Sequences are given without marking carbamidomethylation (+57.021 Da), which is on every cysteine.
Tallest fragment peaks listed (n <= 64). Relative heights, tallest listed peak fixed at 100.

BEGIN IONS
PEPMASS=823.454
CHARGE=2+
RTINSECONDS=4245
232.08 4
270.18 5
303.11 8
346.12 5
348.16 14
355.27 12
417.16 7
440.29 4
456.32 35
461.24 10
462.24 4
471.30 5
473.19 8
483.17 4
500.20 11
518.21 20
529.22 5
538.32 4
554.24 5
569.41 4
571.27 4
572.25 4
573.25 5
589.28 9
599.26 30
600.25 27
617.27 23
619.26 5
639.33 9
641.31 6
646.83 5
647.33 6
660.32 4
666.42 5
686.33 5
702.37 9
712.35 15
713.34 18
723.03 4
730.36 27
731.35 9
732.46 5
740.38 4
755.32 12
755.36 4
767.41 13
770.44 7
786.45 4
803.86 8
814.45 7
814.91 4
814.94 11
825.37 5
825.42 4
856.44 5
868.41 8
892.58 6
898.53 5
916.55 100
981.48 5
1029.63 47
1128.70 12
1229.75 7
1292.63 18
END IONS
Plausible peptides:
1. ACANTVIPSYIPIVK (near certain, 99%)
PTMs: only the fixed ones
Elemental formula: C75H124N18O21S
Matched intensity: 65%
Annotation:
y8 916.55
y9 1029.63
y4 456.32
b6-H2O 599.26
b7 730.36
b6-NH3 600.25
b6 617.27
b5 518.21
b7-NH3 713.34
b7-H2O 712.35
internal PSY 348.16
y10 1128.70
b5-H2O 500.20
prec-NH3^2 814.94
internal IPSY 461.24
a6 589.28
b3 303.11
y11 1229.75
prec-H2O^2 814.45
b4 417.16
y6 732.46
internal CAN 346.12
y8-H2O 898.53
y5 569.41

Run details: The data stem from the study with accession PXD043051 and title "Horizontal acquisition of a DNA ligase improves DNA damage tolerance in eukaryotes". Sample source (organism): Adineta vaga. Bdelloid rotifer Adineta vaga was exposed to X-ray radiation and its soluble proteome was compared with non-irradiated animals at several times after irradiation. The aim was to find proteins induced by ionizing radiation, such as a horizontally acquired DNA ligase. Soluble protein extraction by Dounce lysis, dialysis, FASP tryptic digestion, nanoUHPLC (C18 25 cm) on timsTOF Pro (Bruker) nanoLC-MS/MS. Recorded for this sample: material: whole animal soluble protein extract. The peptides result from digestion with trypsin. MS/MS acquired on timsTOF Pro.